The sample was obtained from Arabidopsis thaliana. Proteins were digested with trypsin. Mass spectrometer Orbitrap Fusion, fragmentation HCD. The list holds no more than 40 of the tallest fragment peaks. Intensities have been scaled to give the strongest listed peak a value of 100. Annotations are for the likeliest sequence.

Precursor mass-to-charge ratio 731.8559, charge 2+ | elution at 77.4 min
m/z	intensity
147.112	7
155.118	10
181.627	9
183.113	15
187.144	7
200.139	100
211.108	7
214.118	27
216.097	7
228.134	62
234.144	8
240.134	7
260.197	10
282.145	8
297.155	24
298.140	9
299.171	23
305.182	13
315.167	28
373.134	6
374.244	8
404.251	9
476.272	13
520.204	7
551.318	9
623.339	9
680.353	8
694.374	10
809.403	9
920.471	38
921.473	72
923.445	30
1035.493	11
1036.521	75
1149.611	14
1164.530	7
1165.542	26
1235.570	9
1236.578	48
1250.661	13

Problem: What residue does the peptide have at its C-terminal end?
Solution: K, lysine.

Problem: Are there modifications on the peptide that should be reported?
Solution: No, there is none to report.

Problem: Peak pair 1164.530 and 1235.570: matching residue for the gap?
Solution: The distance between the peaks is 71.040, which fits the residue mass of alanine (A), 71.037.

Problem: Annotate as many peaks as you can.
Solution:
* 147.112 = y1
* 260.197 = y2
* 476.272 = y4
* 623.339 = y5
* 694.374 = y6
* 920.471 = y8
* 1035.493 = y9
* 1164.530 = y10
* 1235.570 = y11
* 228.134 = b2
* 299.171 = b3
* 211.108 = b2-NH3
* 282.145 = b3-NH3
* 200.139 = a2
* 298.140 = int PEA

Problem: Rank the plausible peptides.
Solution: NLAEDPEAFSELK
Match confidence: 99%

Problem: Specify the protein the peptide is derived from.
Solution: Chlorophyll a-b binding protein 2.4, chloroplastic (LHCB2.4, Q9XF87), residues 199 to 211 (not unique: other genes encoding it, 8).

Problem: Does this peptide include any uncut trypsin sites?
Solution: Missed cleavages: none.

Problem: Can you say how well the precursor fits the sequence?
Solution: The theoretical value, m/z 731.8566, yields a relative error of -1.0 ppm.

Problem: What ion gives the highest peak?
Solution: You are looking at a2 at m/z 200.139, which corresponds to the first 2 residues (NL), charge 1+, minus CO.